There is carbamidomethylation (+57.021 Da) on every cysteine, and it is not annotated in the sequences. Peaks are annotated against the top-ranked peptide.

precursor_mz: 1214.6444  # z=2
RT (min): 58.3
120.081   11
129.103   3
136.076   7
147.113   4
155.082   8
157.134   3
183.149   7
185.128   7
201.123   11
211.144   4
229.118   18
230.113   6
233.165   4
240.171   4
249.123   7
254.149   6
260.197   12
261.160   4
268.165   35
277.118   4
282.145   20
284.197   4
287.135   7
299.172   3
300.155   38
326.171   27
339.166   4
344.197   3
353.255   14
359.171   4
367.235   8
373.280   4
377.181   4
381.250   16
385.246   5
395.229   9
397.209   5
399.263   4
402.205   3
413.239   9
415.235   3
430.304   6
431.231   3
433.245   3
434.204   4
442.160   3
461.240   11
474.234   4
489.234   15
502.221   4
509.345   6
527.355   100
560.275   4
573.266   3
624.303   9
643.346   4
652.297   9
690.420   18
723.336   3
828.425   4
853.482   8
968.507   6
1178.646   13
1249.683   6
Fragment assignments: 147.11 -> y(1) +K; 260.20 -> y(2) +L; 373.28 -> y(3) +L; 430.30 -> y(4) +G; 527.36 -> y(5) +P; 690.42 -> y(6) +Y; 853.48 -> y(7) +Y; 968.51 -> y(8) +D; 1178.65 -> y(10) +PI; 1249.68 -> y(11) +A; 229.12 -> b(2) +EV; 300.16 -> b(3) +A; 413.24 -> b(4) +L; 129.10 -> y(1)-18; 282.15 -> b(3)-18; 395.23 -> b(4)-18; 643.35 -> b(6)-18; 828.43 -> b(8)-18; 201.12 -> a(2); 385.25 -> a(4); 155.08 -> PG internal; 157.13 -> AL-28 internal; 183.15 -> PI-28 internal; 185.13 -> AL internal; 211.14 -> PI internal; 230.11 -> TQ internal; 233.17 -> LF-28 internal; 249.12 -> FT internal; 261.16 -> LF internal; 268.17 -> PGL internal; 284.20 -> VAL internal; 287.14 -> TQG internal; 299.17 -> QGL internal; 326.17 -> PID internal; 359.17 -> FTQ-18 internal; 377.18 -> FTQ internal; 381.25 -> PGLL internal; 397.21 -> APID internal; 431.23 -> YPGL internal; 433.25 -> ALFT internal; 434.20 -> FTQG internal; 442.16 -> DYY internal; 489.23 -> PIDY internal; 652.30 -> PIDYY internal; 120.08 -> imm F; 136.08 -> imm Y
Possible peptides:
#1 EVALFTQGLGYAPIDYYPGLLK (confidence 0.99)
Chemical formula: C117H174N24O32

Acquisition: Sample conditions: run type: standard. The spectra were recorded with HCD fragmentation. Material: synthetic peptides.